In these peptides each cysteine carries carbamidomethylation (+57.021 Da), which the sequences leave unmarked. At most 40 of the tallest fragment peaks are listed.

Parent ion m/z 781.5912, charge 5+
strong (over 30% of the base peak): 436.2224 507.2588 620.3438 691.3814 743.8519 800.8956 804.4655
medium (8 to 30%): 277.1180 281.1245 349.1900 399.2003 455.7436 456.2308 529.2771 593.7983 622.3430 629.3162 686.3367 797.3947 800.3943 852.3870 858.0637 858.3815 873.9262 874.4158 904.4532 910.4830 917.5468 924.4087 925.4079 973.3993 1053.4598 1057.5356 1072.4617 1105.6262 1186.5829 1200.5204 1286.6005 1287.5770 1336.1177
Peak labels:
y3 +MAK 349.1900
y4 +S 436.2224
y5 +A 507.2588
y6 +L 620.3438
y7 +A 691.3814
y8 +L 804.4655
y9 +L 917.5468
y11 +ST 1105.6262
b7 797.3947
b7++ 399.2003
b8 +I 910.4830
b8++ 455.7436
b9++ +F 529.2771
b10 +E 1186.5829
b10++ 593.7983
b11++ +A 629.3162
b12++ +N 686.3367
b13++ +D 743.8519
b14++ +L 800.3943
b15++ +F 873.9262
b22++ 1286.6005
b22+++ 858.0637
b23++ +V 1336.1177
int(FE) 277.1180
b14++ isotope 800.8956
Proposed sequence: YGVKPHDIFEANDLFENTN(+0.98)HTQVQSTLLALASMAK
Certainty: long shot
Competing matches: YGVKPHDIFEANDLFEN(+0.98)TNHTQVQSTLLALASMAK, long shot; YGVKPHDIFEANDLFENTNHTQ(+0.98)VQSTLLALASMAK, long shot; YGVKPHDIFEANDLFENTNHTQVQSTLLALASMAK as its M+1 isotope, long shot
From protein: Calponin-1 (CNN1, P51911) | Position in protein: 98-132

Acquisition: This sample is of Homo sapiens origin. Conditions of this sample: material: eutopic endometrial stromal cells; method: SILAC spike-in standard, Q Exactive LC-MS/MS. The proteins underwent trypsin digestion. Fragmentation type: HCD.